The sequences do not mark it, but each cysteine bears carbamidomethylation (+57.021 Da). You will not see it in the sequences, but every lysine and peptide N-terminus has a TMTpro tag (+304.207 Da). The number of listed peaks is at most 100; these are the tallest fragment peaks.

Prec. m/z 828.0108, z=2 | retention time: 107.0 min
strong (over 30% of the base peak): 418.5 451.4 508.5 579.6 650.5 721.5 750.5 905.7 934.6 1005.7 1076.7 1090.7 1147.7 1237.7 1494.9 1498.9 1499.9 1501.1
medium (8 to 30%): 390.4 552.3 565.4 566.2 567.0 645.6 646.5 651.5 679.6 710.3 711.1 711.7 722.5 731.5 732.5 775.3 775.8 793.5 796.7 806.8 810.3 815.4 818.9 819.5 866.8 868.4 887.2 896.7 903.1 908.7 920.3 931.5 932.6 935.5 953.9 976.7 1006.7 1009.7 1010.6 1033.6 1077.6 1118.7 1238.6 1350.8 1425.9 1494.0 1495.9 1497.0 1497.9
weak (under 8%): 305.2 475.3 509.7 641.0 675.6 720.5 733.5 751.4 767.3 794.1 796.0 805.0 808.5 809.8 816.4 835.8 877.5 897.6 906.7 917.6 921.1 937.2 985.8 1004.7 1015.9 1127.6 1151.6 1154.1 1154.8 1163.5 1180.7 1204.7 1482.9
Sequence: LFNAALAAAGK (firm)
Molecular formula: C64[13C]14H129N15[15N]4O19; Monoisotopic mass: 1654.0063 Da; Explained intensity: 45%; Taxon: Mus musculus
Fragment matches:
- 1005.7: b7
- 934.6: b6
- 721.5: y5
- 750.5: b4
- 650.5: y4
- 1147.7: b9
- 1076.7: b8
- 1237.7: y10
- 905.7: y7
- 579.6: y3
- 508.5: y2
- 418.5: b1
- 1090.7: y9
- 451.4: y1
- 565.4: b2
- 976.7: y8
- 390.4: a1
- 1006.7: b7 M+1
- 1077.6: b8 M+1
- 1238.6: y10 M+1
- 935.5: b6 M+1
- 1204.7: b10
- 917.6: b6-NH3
- 751.4: b4 M+1

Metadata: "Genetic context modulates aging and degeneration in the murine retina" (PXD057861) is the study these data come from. The sample analysed here came from Mus musculus. Recorded for this sample: material: retina; mixed conditions: nine mouse strains at 4, 12 and 18 months, both sexes, plus pooled carrier channel. For digestion, trypsin was used. Acquisition details: instrument Orbitrap Eclipse, fragmentation CID. Fragment m/z values are accurate only to about 0.5.